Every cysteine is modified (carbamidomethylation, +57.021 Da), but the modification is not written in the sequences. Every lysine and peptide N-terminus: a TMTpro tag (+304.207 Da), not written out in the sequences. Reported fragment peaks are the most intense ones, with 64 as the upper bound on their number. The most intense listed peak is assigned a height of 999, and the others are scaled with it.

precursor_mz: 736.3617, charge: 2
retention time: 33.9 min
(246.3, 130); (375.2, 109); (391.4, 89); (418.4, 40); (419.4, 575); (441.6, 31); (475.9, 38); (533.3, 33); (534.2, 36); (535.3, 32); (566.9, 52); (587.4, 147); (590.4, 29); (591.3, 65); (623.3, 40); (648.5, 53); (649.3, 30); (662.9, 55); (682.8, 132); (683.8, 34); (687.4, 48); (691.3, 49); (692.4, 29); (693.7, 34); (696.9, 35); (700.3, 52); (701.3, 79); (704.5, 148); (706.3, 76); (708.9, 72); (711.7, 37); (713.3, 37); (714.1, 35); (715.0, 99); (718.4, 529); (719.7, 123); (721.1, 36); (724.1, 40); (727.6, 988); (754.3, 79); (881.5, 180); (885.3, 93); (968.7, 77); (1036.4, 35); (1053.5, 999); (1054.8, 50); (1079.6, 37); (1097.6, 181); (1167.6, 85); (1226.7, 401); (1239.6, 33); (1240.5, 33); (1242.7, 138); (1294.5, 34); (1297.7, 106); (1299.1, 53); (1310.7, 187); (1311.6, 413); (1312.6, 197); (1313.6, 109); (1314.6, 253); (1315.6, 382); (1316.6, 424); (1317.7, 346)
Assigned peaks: y(2) +AR = 246.3; y(3) +E = 375.2; y(5) +SE = 591.3; y(6) +Y = 754.3; y(7) +M = 885.3; y(9) +PA = 1053.5; b(1) +N = 419.4; b(3) +PA = 587.4; b(4) +M = 718.4; b(5) +Y = 881.5; b(7) +SE = 1097.6; b(8) +E = 1226.7; b(9) +A = 1297.7; y(9)-17 = 1036.4; b(4)-17 = 701.3; b(7)-18 = 1079.6; a(1) = 391.4; precursor-18^2 = 727.6
Sequences that fit:
#1 NPAMYSEEAR - confident, 99%
PTMs: only the fixed ones; Molecular formula: C56[13C]7H99N15[15N]2O21S; Theoretical neutral mass: 1470.7098 Da; Precursor error: -0.6 ppm; Share of listed intensity explained: 52%; Source protein: E3 ubiquitin-protein ligase XIAP (XIAP, P98170); Position in protein: 157-166; Taxon: Homo sapiens; Observed mass: 1470.709 Da; Order taken from the database: P2-A3, S6-E7

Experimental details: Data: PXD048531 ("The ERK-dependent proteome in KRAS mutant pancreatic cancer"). Species sampled: Homo sapiens. The study maps ERK-dependent protein and phosphosite changes in KRAS mutant pancreatic cancer cell lines treated with the selective ERK1/2 inhibitor SCH772984 or DMSO for 1 and 24 h. Each cell line forms one TMTpro 16-plex set (quadruplicates per condition and time), fractionated by high-pH reversed phase and analysed for global proteome and Fe-NTA/TiO2-enriched phosphoproteome. Experimental condition: material: cultured cells; health: pancreatic ductal adenocarcinoma (KRAS mutant); extract: total peptides (global proteome); multiplexed conditions: SCH772984 1 uM vs vehicle (DMSO), 1 h and 24 h; fraction: 8. Protein digestion was performed with trypsin. Acquired on Orbitrap Fusion Lumos with CID. Low-resolution MS/MS; allow 0.5 m/z on fragment masses.